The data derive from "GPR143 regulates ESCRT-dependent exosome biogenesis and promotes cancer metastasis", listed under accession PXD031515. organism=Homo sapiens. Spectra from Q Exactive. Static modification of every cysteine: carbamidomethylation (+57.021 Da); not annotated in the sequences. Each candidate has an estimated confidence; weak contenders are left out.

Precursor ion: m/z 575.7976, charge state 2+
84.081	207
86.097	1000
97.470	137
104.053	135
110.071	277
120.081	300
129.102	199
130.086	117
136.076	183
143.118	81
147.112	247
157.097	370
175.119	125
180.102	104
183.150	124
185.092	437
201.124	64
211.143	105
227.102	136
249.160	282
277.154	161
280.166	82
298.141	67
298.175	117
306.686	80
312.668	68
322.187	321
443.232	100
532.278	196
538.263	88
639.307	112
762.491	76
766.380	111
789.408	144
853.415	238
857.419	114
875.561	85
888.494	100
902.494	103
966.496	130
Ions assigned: 84.081 immonium K-NH3; 86.097 immonium L/I; 104.053 immonium M; 129.102 y1-H2O; 130.086 y1-NH3; 147.112 y1; 157.097 a2; 183.150 int. PL-CO; 185.092 b2; 201.124 int. LS; 211.143 int. PL; 280.166 b3-H2O; 298.175 b3; 532.278 y9++; 766.380 y6; 789.408 y7-CH4SO; 853.415 y7; 902.494 y8-CH4SO; 966.496 y8
Assignment: SPLSMLEM[+15.9949]VK
Assignment confidence: 55%
Lower-ranked matches: SPLSM[+15.9949]LEMVK 40%
The site of the modification is ambiguous.
Organism: Homo sapiens